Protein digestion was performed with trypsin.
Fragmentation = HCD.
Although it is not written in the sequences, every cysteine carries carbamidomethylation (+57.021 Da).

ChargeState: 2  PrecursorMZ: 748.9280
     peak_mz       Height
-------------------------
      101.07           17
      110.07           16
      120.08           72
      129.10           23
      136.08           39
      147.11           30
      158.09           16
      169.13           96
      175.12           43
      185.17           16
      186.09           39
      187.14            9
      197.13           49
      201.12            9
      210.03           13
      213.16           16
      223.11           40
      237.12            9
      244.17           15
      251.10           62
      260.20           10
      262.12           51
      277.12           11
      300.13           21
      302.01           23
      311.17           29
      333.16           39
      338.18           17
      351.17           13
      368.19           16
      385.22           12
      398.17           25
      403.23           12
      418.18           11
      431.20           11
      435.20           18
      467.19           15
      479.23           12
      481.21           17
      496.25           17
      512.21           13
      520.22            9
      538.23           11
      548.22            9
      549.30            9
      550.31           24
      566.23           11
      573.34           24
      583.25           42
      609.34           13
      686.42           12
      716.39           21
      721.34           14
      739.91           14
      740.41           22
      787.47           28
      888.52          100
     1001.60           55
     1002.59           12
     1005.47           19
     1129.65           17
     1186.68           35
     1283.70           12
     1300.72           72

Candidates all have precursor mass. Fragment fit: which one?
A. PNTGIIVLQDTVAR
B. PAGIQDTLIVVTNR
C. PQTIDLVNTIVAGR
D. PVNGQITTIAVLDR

Option: D; peptide: PVNGQITTIAVLDR. b and y ions matched: 1 for A, 1 for B, 1 for C and 15 for D.

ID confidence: 99%
Labelled peaks: 101.07 = Imm-Q, 158.09 = y1-NH3, 169.13 = a2, 175.12 = y1, 185.17 = int. VL-CO, 186.09 = int. GQ, 197.13 = b2, 213.16 = int. VL, 300.13 = int. NGQ, 311.17 = b3, 351.17 = b4-NH3, 368.19 = b4, 385.22 = y3-H2O, 403.23 = y3, 479.23 = b5-NH3, 496.25 = b5, 573.34 = y5, 609.34 = b6, 686.42 = y6, 739.91 = prec-H2O++, 740.41 = prec-NH3++, 787.47 = y7, 888.52 = y8, 1001.60 = y9, 1129.65 = y10, 1186.68 = y11, 1283.70 = y12-NH3, 1300.72 = y12